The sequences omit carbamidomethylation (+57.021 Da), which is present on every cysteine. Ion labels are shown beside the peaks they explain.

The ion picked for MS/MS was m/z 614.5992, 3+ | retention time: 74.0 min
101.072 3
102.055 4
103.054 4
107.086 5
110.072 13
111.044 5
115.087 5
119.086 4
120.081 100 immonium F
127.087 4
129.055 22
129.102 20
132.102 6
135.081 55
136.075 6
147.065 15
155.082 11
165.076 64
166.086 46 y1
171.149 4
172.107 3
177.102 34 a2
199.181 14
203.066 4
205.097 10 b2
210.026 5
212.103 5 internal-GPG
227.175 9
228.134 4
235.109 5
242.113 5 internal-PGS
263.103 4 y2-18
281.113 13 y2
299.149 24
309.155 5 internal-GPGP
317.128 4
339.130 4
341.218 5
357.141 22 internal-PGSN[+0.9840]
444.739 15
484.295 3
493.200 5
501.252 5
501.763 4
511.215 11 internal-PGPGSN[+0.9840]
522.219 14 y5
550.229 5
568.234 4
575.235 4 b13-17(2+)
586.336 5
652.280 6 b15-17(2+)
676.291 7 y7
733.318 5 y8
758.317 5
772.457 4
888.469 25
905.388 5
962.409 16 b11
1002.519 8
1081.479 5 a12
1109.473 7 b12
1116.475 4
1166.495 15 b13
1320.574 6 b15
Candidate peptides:
* GFGDSRGGGGNFGPGPGSN[+0.9840]F (prob. 0.90)
Mods: deamidation on N19
Monoisotopic mass: 1840.7765 Da
Cleavages seen: 7 of 19
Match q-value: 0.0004
Measured neutral mass: 1840.776 Da
Residues whose order the peaks leave open: G1-F2, G3-N11, P14-G15, P16-S18

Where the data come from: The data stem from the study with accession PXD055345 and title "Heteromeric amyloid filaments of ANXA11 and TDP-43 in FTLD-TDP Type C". This one is from Homo sapiens. Sample conditions: material: prefrontal cortex, sarkosyl-insoluble filament extract; clinical group: FTLD-TDP type C; extract: sarkosyl-insoluble, chymotrypsin digest; fraction: 3. Digestion protease: chymotrypsin. Fragmentation by HCD; spectra measured on Q Exactive Plus.